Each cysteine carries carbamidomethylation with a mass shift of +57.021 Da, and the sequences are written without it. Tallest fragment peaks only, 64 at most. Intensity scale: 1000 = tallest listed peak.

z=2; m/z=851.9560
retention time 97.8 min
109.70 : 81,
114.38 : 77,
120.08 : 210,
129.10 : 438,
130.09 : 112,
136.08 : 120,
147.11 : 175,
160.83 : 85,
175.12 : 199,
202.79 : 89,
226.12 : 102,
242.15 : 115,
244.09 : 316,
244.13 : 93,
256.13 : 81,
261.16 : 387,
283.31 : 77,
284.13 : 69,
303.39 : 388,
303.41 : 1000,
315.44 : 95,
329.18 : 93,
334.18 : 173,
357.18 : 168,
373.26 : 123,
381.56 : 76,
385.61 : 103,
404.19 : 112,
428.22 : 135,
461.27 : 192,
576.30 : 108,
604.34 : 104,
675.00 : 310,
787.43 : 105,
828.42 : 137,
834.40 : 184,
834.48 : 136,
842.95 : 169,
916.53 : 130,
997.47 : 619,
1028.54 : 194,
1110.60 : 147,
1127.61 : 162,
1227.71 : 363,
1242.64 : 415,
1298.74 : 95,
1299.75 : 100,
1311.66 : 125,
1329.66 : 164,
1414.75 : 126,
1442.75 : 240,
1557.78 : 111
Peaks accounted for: 147.11 (y1 +K), 261.16 (y2 +N), 461.27 (y4 +SI), 576.30 (y5 +D), 787.43 (y14^2+), 828.42 (b7), 1028.54 (b9 +SI), 1127.61 (b10 +V), 1242.64 (b11 +D), 1329.66 (b12 +S), 1442.75 (b13 +I), 129.10 (y1-18), 130.09 (y1-17), 244.13 (y2-17), 1311.66 (b12-18), 1414.75 (a13), 842.95 (p-18^2+)
Ranking: {"ERESLNVSIVDSINK": "very strong"}
Modifications: none
Calculated mass: 1701.8897 Da
Precursor error: +4.5 ppm
Backbone bonds with an ion: 8 of 14
Protein's organism: Drosophila melanogaster
Observed mass: 1701.897 Da
Order not fixed by the main ion series: R2-V7, S8-I9

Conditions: Species sampled: Drosophila melanogaster. The sample was digested using trypsin. Acquired with HCD fragmentation.